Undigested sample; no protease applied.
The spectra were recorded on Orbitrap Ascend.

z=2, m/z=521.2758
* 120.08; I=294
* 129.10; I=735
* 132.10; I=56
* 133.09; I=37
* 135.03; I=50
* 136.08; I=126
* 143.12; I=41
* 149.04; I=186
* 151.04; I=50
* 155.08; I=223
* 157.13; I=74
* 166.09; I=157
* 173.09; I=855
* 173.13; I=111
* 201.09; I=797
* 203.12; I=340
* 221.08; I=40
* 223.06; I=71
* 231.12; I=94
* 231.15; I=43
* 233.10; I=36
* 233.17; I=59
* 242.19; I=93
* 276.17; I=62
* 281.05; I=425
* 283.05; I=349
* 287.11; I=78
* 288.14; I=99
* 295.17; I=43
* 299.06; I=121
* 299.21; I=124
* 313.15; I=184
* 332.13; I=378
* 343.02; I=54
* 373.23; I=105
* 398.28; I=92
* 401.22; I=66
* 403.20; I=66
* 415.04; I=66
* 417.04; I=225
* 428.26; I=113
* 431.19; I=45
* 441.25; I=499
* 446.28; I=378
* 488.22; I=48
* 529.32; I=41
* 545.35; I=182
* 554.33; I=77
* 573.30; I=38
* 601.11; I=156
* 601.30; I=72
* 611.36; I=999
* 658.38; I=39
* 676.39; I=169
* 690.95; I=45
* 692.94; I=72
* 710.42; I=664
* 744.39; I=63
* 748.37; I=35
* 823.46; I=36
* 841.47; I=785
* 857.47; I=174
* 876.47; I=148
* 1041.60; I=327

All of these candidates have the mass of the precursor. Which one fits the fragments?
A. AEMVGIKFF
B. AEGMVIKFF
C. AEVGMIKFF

Result: A, AEMVGIKFF.

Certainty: 0.99
Ions assigned: imm F = 120.08, y1 = 166.09, a2 = 173.09, b2 = 201.09, int. MV-CO = 203.12, int. MV = 231.12, int. IK = 242.19, int. KF = 276.17, int. MVG = 288.14, int. GIK = 299.21, y2 = 313.15, b3 = 332.13, int. VGIK = 398.28, int. MVGI = 401.22, a4 = 403.20, b4 = 431.19, y3 = 441.25, int. GIKF = 446.28, b5 = 488.22, y4 = 554.33, a6 = 573.30, b6 = 601.30, y5 = 611.36, y6 = 710.42, y7 = 841.47, b8 = 876.47